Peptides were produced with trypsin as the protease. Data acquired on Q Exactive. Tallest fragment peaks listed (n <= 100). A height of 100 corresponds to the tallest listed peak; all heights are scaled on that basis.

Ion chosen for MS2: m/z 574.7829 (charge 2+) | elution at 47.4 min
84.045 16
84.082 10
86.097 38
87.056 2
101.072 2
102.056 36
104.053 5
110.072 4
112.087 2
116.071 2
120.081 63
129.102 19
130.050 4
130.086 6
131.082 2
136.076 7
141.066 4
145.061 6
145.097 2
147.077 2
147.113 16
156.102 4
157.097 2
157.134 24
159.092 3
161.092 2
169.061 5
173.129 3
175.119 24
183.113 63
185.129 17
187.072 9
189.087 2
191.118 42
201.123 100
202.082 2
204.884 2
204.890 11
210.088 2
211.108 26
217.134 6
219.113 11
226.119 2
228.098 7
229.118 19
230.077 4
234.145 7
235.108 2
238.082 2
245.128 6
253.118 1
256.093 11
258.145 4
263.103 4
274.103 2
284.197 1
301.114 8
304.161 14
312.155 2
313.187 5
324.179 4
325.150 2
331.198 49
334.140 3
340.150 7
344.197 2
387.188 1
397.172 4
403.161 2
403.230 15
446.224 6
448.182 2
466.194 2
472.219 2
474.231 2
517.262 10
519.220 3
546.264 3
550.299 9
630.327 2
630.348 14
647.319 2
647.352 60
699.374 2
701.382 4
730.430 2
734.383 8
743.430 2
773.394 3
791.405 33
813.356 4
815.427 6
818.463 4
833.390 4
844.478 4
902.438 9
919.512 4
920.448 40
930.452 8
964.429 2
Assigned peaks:
120.081: immonium F
331.198: y3
191.118: a2
86.097: immonium L/I
129.102: y1-H2O
147.113: y1
630.348: y6
219.113: b2
517.262: y5
84.082: immonium K-NH3
930.452: y9
301.114: int DNA
234.145: y2
446.224: y4
815.427: y8
130.086: y1-NH3
313.187: y3-H2O
701.382: y7
334.140: b3
519.220: b5
87.056: immonium N
448.182: b4
Potential peptides:
- AFDNALADPSK, probability 99%
Modifications: none
Molecular formula: C50H77N13O18
Calculated monoisotopic mass: 1147.5510 Da
Cleavages seen: 9 of 10
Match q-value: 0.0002
Order not fixed by the main ion series: A1-F2